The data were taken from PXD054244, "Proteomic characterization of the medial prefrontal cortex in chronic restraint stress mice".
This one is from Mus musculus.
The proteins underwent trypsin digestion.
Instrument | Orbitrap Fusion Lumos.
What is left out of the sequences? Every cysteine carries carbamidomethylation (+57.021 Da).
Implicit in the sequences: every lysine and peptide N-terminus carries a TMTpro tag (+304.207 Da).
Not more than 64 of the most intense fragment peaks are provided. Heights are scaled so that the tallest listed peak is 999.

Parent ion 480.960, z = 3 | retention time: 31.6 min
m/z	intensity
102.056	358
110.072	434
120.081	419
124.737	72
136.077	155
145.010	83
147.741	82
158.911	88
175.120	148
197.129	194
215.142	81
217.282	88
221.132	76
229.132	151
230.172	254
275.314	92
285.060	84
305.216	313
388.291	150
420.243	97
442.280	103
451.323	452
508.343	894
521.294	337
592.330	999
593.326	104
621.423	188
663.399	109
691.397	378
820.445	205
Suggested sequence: DTAVELGK, probability 99%
Modified residues: only the fixed ones
Protein: Microtubule-associated protein 1A (Map1a, Q9QYR6)
Residues: 1404-1411
Species: Mus musculus
Precursor neutral mass: 1439.858 Da
Residues the ladder does not order: none
Assignments:
102.056	358	imm. E
110.072	434	?
120.081	419	?
124.737	72	?
136.077	155	?
145.010	83	?
147.741	82	?
158.911	88	?
175.120	148	?
197.129	194	?
215.142	81	?
217.282	88	?
221.132	76	?
229.132	151	?
230.172	254	?
275.314	92	?
285.060	84	?
305.216	313	cleaved tag
388.291	150	?
420.243	97	b1
442.280	103	?
451.323	452	y1
508.343	894	y2
521.294	337	b2
592.330	999	b3
593.326	104	?
621.423	188	y3
663.399	109	a4
691.397	378	b4
820.445	205	b5